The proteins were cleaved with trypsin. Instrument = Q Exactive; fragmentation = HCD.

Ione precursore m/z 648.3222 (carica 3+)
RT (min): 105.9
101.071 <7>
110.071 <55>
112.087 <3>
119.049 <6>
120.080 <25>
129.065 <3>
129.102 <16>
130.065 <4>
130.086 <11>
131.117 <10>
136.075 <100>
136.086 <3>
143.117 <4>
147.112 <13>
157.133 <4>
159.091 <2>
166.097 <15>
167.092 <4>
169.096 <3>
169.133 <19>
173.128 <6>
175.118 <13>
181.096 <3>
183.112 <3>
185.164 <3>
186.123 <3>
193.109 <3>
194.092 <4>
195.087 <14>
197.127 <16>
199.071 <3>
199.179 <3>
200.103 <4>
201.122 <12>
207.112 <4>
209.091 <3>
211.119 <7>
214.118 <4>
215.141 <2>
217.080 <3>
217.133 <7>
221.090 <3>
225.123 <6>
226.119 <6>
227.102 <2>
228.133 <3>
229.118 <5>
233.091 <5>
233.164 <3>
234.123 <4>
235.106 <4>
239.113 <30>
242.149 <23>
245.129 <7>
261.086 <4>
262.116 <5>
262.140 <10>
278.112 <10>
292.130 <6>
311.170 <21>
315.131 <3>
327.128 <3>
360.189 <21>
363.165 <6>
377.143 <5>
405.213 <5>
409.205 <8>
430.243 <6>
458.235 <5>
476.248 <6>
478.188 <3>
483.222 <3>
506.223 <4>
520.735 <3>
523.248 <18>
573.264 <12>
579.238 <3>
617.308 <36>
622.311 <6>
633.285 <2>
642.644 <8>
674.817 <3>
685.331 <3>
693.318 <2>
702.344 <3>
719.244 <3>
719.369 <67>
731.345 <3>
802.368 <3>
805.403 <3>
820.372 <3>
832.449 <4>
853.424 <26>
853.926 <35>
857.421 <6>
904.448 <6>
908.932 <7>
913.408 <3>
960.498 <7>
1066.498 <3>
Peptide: LQYAQDTYGAIPVNFDK (confidence 99%)
Mods: none | Calculated mass: 1941.9472 Da | Bond coverage: 12 of 16 | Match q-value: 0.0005
Marked peaks: 101.071 Q immonium, 120.080 F immonium, 129.102 y1-H2O, 130.086 y1-NH3, 136.075 Y immonium, 147.112 y1, 225.123 b2-NH3, 242.149 b2, 262.140 y2, 292.130 internal YGA, 311.170 internal PVN, 360.189 y6^2, 363.165 internal QYA, 377.143 internal NFD, 405.213 b3, 409.205 y3, 458.235 b4-H2O, 476.248 b4, 478.188 internal YAQD, 506.223 y4-NH3, 523.248 y4, 573.264 internal PVNFD, 622.311 y5, 642.644 precursor-NH3^3, 702.344 y6-NH3, 719.369 y6, 802.368 b7-H2O, 820.372 b7, 832.449 y7, 960.498 y9